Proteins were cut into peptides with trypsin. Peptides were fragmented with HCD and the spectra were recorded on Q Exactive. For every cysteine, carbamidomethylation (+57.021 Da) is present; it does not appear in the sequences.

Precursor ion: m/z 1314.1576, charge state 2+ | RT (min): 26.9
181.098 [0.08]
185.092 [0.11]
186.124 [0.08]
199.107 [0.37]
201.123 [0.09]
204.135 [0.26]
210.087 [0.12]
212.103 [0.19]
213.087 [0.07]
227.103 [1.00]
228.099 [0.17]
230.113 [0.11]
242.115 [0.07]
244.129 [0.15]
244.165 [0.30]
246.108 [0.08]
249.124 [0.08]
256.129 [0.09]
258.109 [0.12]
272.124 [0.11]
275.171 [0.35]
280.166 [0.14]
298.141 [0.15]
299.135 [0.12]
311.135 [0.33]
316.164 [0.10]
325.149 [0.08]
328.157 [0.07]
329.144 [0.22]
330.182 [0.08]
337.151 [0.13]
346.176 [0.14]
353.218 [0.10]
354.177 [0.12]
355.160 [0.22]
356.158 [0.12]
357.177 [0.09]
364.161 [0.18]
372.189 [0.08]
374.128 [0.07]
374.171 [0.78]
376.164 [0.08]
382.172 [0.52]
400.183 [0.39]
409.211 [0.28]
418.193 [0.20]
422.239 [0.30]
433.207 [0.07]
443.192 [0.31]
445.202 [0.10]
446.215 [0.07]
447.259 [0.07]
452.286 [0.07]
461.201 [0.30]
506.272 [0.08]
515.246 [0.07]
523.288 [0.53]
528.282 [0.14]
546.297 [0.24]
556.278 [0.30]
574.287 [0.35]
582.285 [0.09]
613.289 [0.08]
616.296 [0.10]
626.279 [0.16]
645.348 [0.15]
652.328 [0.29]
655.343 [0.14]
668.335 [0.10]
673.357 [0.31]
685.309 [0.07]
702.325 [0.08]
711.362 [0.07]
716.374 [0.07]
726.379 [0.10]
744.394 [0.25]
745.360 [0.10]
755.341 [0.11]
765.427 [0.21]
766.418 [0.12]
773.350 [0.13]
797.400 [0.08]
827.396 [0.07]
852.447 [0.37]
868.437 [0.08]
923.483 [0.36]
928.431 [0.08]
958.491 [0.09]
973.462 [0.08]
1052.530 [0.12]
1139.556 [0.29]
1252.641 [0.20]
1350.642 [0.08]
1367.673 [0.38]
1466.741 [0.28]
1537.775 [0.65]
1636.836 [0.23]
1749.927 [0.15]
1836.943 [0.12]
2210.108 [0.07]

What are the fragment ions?
374.171 → internal PEF
1537.775 → y15
523.288 → y5
400.183 → b5-H2O
1367.673 → y13
852.447 → y8
923.483 → y9
574.287 → internal PEFSL
275.171 → y3
673.357 → internal PEFSLV
422.239 → y4
461.201 → internal PEFS
1139.556 → y11
652.328 → y6
1466.741 → y14
204.135 → y2
1636.836 → y16
329.144 → b4-H2O
1252.641 → y12
418.193 → b5
228.099 → b3-H2O
626.279 → b7-H2O
1749.927 → y17
298.141 → internal APE
773.350 → b8-H2O
1836.943 → y18
356.158 → internal PEF-H2O
1052.530 → y10
357.177 → internal STAP
186.124 → y2-H2O
246.108 → b3
973.462 → b10-H2O
1350.642 → y13-NH3
515.246 → b6
2210.108 → y21
447.259 → internal FSLV

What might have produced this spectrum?
TGSTAPEFSLVAVDLSEASLETFAGK (confidence 0.99)